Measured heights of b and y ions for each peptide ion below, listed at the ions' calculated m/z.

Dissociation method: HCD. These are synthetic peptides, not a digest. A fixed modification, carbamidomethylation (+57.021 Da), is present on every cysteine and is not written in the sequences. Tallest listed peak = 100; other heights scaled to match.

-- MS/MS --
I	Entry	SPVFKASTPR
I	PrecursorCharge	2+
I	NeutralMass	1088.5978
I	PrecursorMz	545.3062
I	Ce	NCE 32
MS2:
[175.1190]=6 y1
[185.0921]=42 b2
[266.1479]=26 y5++
[272.1717]=8 y2
[284.1605]=55 b3
[330.1954]=8 y6++
[373.2194]=7 y3
[403.7296]=19 y7++
[431.2289]=19 b4
[453.2638]=17 y8++
[458.2504]=1 b9++
[460.2514]=27 y4
[501.7902]=49 y9++
[531.2885]=92 y5
[559.3239]=6 b5
[630.3610]=7 b6
[659.3835]=75 y6
[806.4519]=100 y7
[818.4407]=2 b8
[905.5203]=31 y8
[915.4935]=2 b9

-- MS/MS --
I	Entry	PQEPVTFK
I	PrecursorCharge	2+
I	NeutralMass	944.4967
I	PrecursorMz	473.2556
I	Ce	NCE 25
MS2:
[147.1128]=23 y1
[226.1186]=79 b2
[294.1812]=21 y2
[296.1787]=5 y5++
[355.1612]=52 b3
[395.2289]=20 y3
[424.7292]=7 y7++
[452.2140]=3 b4
[494.2973]=3 y4
[551.2824]=10 b5
[591.3501]=74 y5
[652.3301]=12 b6
[720.3926]=100 y6
[799.3985]=9 b7
[848.4512]=62 y7

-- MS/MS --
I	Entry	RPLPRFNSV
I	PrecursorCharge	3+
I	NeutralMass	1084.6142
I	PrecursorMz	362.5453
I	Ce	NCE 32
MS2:
[118.0863]=51 y1
[127.5842]=6 b2++
[205.1183]=20 y2
[254.1611]=68 b2
[310.7032]=60 b5++
[367.2452]=41 b3
[384.2374]=26 b6++
[441.2589]=100 b7++
[484.7749]=12 b8++
[881.5104]=10 b7